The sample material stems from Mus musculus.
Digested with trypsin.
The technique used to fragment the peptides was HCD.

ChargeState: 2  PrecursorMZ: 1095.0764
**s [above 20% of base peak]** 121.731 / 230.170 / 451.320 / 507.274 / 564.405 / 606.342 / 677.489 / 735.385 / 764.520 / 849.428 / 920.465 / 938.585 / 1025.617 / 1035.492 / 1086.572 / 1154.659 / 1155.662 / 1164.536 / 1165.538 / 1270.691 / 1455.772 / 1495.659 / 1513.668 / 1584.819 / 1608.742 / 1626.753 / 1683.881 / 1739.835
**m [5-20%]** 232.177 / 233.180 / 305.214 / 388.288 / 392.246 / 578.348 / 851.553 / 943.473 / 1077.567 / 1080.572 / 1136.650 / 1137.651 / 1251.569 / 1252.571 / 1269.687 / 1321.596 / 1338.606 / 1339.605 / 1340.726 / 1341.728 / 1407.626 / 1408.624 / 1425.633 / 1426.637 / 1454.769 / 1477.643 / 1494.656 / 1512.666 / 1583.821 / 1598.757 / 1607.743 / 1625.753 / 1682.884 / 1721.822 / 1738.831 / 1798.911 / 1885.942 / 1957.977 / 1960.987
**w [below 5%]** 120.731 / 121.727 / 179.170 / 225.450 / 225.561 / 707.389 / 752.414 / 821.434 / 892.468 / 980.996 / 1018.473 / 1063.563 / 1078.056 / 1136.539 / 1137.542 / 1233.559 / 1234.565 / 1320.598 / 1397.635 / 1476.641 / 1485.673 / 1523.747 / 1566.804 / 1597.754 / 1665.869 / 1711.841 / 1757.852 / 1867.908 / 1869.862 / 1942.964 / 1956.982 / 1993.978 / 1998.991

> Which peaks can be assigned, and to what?
305.214: cleaved tag
392.246: b1
451.320: y1
507.274: b2
564.405: y2
578.348: a3
606.342: b3
677.489: y3
707.389: a4
735.385: b4
764.520: y4
821.434: a5
849.428: b5
851.553: y5
892.468: a6
920.465: b6
938.585: y6
1018.473: b7-NH3
1025.617: y7
1035.492: b7
1086.572: p-NH3 2+
1136.539: a8
1136.650: y8-H2O
1137.542: a8 13C
1137.651: y8-H2O 13C
1154.659: y8
1155.662: y8 13C
1164.536: b8
1165.538: b8 13C
1233.559: b9-H2O
1234.565: b9-H2O 13C
1251.569: b9
1252.571: b9 13C
1269.687: y9
1270.691: y9 13C
1320.598: b10-H2O
1321.596: b10-H2O 13C
1338.606: b10
1339.605: b10 13C
1340.726: y10
1397.635: a11
1407.626: b11-H2O
1425.633: b11
1426.637: b11 13C
1454.769: y11
1494.656: b12-H2O
1512.666: b12
1583.821: y12
1597.754: a13
1607.743: b13-H2O
1625.753: b13
1682.884: y13
1738.831: b14

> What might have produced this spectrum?
[TMTpro]-SDVENADESSSSILK[TMTpro] - high

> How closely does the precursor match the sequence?
The mass error is +1.2 ppm, as the calculated m/z is 1095.0751.

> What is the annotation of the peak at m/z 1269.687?
m/z 1269.687 is labelled y9, which refers to the last 9 residues (DESSSSILK), charge 1+.